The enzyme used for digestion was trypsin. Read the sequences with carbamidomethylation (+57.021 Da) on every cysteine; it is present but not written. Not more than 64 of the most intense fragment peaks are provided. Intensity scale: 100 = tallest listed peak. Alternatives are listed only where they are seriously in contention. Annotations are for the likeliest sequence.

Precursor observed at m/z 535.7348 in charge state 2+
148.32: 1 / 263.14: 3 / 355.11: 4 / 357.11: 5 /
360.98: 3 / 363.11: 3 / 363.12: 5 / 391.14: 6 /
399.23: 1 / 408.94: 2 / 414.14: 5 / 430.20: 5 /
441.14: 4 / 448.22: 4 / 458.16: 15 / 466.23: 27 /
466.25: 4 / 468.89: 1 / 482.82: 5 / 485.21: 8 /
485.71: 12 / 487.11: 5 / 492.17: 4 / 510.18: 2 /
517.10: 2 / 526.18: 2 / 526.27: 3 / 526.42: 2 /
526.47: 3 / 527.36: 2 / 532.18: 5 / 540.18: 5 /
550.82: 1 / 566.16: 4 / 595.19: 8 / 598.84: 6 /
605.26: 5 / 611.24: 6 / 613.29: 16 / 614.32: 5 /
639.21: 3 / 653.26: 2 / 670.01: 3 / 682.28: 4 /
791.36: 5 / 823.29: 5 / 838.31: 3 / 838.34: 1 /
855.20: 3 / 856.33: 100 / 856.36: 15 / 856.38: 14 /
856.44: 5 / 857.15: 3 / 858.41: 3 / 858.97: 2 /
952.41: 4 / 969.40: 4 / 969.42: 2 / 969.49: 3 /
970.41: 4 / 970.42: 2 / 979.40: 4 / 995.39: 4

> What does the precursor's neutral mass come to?
A neutral mass of 1069.455 Da follows from (m/z − 1.00728) × 2.

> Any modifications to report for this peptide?
Yes. Reportable: phosphorylation on Y3.

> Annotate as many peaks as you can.
y4+	466.23
y5+ +F	613.29
y6+ +Y[+79.9663]	856.33
y7+ +I	969.40
y7++	485.21
b3+ +TIY[+79.9663]	458.16
y4-H2O+	448.22
y6-H2O+	838.31
int. Y[+79.9663]FFG	595.19
y7+ 13C	970.41

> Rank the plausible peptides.
TIY[+79.9663]FFGDK, secure

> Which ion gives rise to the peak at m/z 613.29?
The peak at m/z 613.29 is the ion y5+, which here means the last 5 residues (FFGDK), charge 1+.